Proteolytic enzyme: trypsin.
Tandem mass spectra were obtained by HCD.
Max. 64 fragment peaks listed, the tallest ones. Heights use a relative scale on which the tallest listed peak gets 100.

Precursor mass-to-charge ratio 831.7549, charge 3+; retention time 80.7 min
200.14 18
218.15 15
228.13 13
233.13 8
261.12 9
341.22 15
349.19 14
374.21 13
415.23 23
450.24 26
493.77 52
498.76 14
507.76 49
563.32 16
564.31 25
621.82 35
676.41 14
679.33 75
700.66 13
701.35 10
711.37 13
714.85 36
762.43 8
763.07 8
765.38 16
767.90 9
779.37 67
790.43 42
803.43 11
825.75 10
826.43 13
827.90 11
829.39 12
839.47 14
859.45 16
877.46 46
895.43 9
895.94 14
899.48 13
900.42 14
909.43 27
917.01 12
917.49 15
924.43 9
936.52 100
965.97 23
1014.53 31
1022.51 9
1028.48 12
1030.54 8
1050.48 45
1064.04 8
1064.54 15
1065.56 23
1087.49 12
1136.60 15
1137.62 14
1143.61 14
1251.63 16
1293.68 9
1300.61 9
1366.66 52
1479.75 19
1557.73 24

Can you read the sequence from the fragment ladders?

Precursor m/z = 831.7549, charge = 3+, neutral mass = 2492.243 Da.

Starting from water plus a proton (19.018), the y series reads from the C-terminus:
y2 218.15: +199.13 = a mass that would fit A + K
y3 349.19: +131.04 = M
y4 450.24: +101.05 = T
y5 563.32: +113.08 = L/I
y6 676.41: +113.09 = L/I
y7 839.47: +163.06 = Y
y8 936.52: +97.05 = P
y9 1065.56: +129.04 = E
y10 1136.60: +71.04 = A
y11 1251.63: +115.03 = D
y12 1366.66: +115.03 = D
y13 1479.75: +113.09 = L/I
MH+ - last y ion: 1013.50 = a gap (residues unknown)

The b-ion series, read from the N-terminus, with a start of 1.007 (one proton):
b? 790.43: +789.42 = a gap (residues unknown)
b? 877.46: +87.03 = S
b? 1014.53: +137.07 = H
b? 1557.73: +543.20 = a gap (residues unknown)

These singly charged ions give only part of the sequence: <789.42>SHLDDAEPYLLTM<199.13>. Mass does not tell L from I, so L stands for either.

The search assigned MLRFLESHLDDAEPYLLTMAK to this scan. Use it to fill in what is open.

- MLRFLE: calculated 789.421, observed 789.42
- AK: calculated 199.132, observed 199.13
The peptide's calculated mass is 2492.244 Da.

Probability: 0.99
Fragment annotation:
mz,ion
200.14,y2-H2O
218.15,y2
233.13,int PY-CO
261.12,int PY
349.19,y3
374.21,int PYL
450.24,y4
498.76,b8-H2O 2+
507.76,b8 2+
563.32,y5
564.31,b9 2+
621.82,b10 2+
676.41,y6
679.33,b11 2+
714.85,b12 2+
762.43,a6
779.37,b13 2+
790.43,b6
825.75,precursor-H2O 3+
827.90,b14 2+
839.47,y7
859.45,b7-H2O
877.46,b7
900.42,b15-H2O 2+
909.43,b15 2+
936.52,y8
965.97,b16 2+
1014.53,b8
1022.51,b17 2+
1064.04,b18-H2O 2+
1064.54,b18-H2O 2+ M+1
1065.56,y9
1136.60,y10
1251.63,y11
1366.66,y12
1479.75,y13
1557.73,b13